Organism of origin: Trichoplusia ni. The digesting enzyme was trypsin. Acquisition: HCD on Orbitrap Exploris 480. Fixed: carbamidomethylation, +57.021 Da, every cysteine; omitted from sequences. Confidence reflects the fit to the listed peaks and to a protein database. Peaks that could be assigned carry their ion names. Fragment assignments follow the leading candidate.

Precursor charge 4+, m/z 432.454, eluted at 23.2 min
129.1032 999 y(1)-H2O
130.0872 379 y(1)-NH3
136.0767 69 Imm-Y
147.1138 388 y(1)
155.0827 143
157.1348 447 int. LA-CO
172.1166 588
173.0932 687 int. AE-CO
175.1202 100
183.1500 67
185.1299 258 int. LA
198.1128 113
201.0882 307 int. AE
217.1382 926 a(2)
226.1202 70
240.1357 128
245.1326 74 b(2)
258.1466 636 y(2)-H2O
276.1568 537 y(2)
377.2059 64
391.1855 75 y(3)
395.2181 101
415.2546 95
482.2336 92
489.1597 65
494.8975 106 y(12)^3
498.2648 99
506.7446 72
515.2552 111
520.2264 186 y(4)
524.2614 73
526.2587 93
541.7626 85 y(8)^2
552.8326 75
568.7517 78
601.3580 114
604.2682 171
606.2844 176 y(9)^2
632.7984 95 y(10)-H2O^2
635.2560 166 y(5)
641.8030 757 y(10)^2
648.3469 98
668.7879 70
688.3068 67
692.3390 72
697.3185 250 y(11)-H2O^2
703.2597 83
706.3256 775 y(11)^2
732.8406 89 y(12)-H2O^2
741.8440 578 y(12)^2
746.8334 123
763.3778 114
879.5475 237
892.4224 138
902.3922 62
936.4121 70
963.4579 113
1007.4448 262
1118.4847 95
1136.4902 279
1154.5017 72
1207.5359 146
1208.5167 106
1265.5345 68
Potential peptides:
#1 MLAEAERYKDEDEK 99%
Modified residues: none
Monoisotopic mass: 1725.7880 Da
Cleavages seen: 10 of 13
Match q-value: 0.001
Measured neutral mass: 1725.787 Da